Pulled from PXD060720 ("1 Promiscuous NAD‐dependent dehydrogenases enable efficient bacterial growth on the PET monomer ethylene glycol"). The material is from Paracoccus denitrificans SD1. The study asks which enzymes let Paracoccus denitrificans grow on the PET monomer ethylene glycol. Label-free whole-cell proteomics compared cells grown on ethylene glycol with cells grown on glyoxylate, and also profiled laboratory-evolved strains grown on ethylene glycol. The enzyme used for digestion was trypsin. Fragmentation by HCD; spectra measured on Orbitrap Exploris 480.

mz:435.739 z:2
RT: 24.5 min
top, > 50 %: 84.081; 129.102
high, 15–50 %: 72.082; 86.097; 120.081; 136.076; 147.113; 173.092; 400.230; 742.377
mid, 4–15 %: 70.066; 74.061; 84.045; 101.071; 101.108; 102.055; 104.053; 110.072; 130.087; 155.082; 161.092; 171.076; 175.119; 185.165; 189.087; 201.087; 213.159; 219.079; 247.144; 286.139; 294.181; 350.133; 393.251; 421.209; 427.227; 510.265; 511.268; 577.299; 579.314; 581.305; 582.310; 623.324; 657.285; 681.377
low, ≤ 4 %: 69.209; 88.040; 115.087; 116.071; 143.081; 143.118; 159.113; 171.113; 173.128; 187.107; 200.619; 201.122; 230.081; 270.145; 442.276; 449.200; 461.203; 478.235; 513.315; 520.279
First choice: KYADVFK
Assignment confidence: 0.99
Other contenders: none close
Modified residues: none; Calculated mass: 869.4647 Da; Matched intensity: 53%; Cleavages seen: 5 of 6; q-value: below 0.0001
Peak annotations:
K-NH3 immonium	84.081
y1-H2O	129.102
V immonium	72.082
y1	147.113
F immonium	120.081
y6	742.377
Y immonium	136.076
y2	294.181
y1-NH3	130.087
y5	579.314
prec-NH3++	427.227
int. YAD	350.133
y3	393.251
a1	101.108
b5	577.299
int. ADV	286.139
b4	478.235
b4-NH3	461.203
D immonium	88.040
int. YADV	449.200